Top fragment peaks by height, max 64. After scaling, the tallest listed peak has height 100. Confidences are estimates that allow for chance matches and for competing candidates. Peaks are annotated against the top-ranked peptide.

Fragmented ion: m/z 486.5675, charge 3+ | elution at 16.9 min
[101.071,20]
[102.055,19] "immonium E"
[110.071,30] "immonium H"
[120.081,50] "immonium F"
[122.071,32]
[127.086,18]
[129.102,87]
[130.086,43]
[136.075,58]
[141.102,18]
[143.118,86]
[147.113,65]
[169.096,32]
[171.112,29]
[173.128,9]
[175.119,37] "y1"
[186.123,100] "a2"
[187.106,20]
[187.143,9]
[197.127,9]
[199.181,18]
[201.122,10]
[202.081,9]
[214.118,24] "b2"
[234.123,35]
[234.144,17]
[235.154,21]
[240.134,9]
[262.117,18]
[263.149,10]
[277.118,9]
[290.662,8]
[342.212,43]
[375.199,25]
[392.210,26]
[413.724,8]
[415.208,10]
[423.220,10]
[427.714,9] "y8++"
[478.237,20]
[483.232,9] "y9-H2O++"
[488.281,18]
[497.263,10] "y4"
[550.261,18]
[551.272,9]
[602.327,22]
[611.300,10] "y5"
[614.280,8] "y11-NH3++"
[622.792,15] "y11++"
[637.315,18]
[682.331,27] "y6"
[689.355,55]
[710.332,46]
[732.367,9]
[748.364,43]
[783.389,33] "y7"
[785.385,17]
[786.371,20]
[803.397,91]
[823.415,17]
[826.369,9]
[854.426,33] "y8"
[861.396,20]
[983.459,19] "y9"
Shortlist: {"NVNFEATANHANR": 0.99}
Modified residues: none | Precursor mass error: -0.0 ppm | Protein's organism: Nezara viridula | Measured neutral mass: 1456.681 Da | Residues whose order the peaks leave open: N1-V2, N3-F4, H10-N12

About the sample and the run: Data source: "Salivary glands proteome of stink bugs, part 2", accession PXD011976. The specimen is from Nezara viridula. The sample: material: salivary glands; sex and stage: mature female; extract: soluble protein extract, trypsin digest. The digestion used trypsin. The instrument in this experiment was Q Exactive Plus.